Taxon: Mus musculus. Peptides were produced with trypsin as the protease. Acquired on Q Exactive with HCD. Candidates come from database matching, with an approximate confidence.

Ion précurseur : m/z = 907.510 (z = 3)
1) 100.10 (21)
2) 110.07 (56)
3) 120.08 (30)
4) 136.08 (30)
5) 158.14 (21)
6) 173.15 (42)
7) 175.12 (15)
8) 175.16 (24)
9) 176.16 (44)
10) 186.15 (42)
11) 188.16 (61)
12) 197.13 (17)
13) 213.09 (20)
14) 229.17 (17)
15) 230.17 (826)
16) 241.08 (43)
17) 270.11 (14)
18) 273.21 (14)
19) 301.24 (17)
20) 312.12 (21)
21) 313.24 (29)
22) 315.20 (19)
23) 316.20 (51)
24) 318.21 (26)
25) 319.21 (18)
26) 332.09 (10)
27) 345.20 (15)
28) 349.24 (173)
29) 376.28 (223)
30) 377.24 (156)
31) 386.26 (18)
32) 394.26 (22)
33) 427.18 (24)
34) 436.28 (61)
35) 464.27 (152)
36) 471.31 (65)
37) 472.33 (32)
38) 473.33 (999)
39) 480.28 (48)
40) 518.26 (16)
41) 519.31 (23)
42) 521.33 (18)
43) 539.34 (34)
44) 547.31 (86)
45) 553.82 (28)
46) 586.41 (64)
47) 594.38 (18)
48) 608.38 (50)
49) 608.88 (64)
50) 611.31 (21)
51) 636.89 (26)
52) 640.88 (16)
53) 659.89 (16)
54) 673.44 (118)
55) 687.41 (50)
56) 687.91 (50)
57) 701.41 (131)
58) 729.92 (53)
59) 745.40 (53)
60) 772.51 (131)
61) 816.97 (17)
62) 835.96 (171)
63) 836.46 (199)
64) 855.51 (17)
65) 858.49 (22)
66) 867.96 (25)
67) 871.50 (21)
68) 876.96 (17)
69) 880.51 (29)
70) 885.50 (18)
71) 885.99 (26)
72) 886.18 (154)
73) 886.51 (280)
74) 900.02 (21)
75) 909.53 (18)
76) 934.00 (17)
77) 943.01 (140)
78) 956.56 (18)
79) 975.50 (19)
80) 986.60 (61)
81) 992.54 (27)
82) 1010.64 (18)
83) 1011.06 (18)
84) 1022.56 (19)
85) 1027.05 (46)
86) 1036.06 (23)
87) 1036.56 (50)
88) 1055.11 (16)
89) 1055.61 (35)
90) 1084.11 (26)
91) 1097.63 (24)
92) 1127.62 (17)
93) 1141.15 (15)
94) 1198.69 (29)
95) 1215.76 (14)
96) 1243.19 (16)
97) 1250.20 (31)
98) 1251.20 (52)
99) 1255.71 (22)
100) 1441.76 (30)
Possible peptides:
1) [TMT6plex]-FSM[Oxidation]PTLK[TMT6plex]GEGPDVDVSLPK[TMT6plex] (confidence 99%)
Modified residues: a TMT 6/10/11-plex tag on the N-terminus, oxidation on M3, a TMT 6/10/11-plex tag on K7 and a TMT 6/10/11-plex tag on K19
Chemical formula: C114[13C]12H205N24[15N]3O36S
Calculated monoisotopic mass: 2719.5075 Da
Intensity explained: 60%
Bonds covered: 14 of 18
Protein: AHNAK nucleoprotein (Ahnak, E9Q616)
Protein positions: 1133-1151
Neutral mass: 2719.508 Da
Residues the ladder does not order: P4-T5, G8-E9, P11-D12, V13-D14
What each peak is: 376.28 (y(1)), 473.33 (y(2)), 586.41 (y(3)), 673.44 (y(4)), 772.51 (y(5)), 986.60 (y(7)), 1198.69 (y(9)), 1255.71 (y(10)), 1441.76 (y(12)), 900.02 (y(13)++), 956.56 (y(14)++), 1055.61 (y(16)++), 377.24 (b(1)), 464.27 (b(2)), 611.31 (b(3)), 867.96 (b(12)++), 547.31 (b(3)-CH4SO), 745.40 (b(5)-CH4SO), 858.49 (b(6)-CH4SO), 349.24 (a(1)), 436.28 (a(2)), 886.18 (precursor-CH4SO+++), 270.11 (int(GPD)), 427.18 (int(PDVD)), 855.51 (int(PTLK[TMT6plex]GE)), 120.08 (immonium F), 230.17 (tag ion), 886.51 (precursor-CH4SO+++ iso1)